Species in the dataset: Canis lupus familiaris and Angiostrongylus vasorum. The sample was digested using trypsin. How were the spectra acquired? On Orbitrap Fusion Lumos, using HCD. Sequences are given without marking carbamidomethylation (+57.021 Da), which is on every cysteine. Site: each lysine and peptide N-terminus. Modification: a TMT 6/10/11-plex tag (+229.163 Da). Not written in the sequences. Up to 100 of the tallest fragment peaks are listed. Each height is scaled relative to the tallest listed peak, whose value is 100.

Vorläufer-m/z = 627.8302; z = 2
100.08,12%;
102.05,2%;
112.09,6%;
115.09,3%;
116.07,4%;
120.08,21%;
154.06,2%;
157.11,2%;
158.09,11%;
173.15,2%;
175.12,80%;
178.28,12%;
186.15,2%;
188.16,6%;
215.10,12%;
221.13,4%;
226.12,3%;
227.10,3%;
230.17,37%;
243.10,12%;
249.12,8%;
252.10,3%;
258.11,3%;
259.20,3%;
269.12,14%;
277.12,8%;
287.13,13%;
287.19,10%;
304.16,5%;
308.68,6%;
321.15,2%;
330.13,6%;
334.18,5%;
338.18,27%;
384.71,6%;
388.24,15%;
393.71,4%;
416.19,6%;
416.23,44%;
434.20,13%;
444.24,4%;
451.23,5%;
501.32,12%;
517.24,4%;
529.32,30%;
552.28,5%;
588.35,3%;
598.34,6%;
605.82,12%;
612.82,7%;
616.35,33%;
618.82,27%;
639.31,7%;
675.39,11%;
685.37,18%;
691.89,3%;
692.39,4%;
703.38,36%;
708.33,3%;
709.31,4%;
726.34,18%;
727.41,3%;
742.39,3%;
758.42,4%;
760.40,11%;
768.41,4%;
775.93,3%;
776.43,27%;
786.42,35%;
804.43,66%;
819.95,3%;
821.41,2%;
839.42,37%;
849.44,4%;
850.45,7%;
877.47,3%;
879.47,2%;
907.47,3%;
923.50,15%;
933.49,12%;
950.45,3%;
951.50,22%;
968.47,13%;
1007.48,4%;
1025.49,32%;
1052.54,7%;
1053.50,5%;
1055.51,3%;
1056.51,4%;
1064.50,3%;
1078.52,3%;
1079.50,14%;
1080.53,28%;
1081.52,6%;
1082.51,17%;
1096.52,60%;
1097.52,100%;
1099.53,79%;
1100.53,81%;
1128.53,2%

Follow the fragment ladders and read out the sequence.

Since the precursor at m/z 627.8302 has charge 2+, its neutral mass is 1253.646 Da.

For the y series, read from the C-terminus and start from water plus a proton (19.018):
y1 175.12: +156.10 = R
y2 304.16: +129.04 = E
y3 451.23: +147.07 = F
y4 552.28: +101.05 = T
y5 639.31: +87.03 = S
y6 726.34: +87.03 = S
y7 839.42: +113.08 = L/I
y8 968.47: +129.05 = E
Interval from the last y ion to the full peptide (MH+): 286.18 = G with the terminal +229.16

b-ion series, N-terminus onward, starting at 1.007 (a proton):
b1 287.19: +286.18 = G with the terminal +229.16
b2 416.23: +129.04 = E
b3 529.32: +113.09 = L/I
b4 616.35: +87.03 = S
b5 703.38: +87.03 = S
b6 804.43: +101.05 = T
b7 951.50: +147.07 = F
b8 1080.53: +129.03 = E
Going from the last b ion to the whole peptide (MH+ minus water): 156.11 = R

The peptide assignment is GEISSTFER, for which the calculated mass is 1253.645 Da. Note that the steps do not separate L from I.

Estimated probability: 0.99
Peaks accounted for:
102.05  immonium E
112.09  immonium R-NH3
120.08  immonium F
157.11  y1-H2O
158.09  y1-NH3
175.12  y1
221.13  int. TF-CO
230.17  whole tag
249.12  int. TF
259.20  a1
277.12  int. FE
287.13  y2-NH3
287.19  b1
304.16  y2
388.24  a2
416.23  b2
434.20  y3-NH3
451.23  y3
501.32  a3
529.32  b3
552.28  y4
588.35  a4
598.34  b4-H2O
616.35  b4
618.82  precursor-H2O++
639.31  y5
675.39  a5
685.37  b5-H2O
703.38  b5
708.33  y6-H2O
709.31  y6-NH3
726.34  y6
776.43  a6
786.42  b6-H2O
804.43  b6
821.41  y7-H2O
839.42  y7
923.50  a7
933.49  b7-H2O
950.45  y8-H2O
951.50  b7
968.47  y8
1052.54  a8
1080.53  b8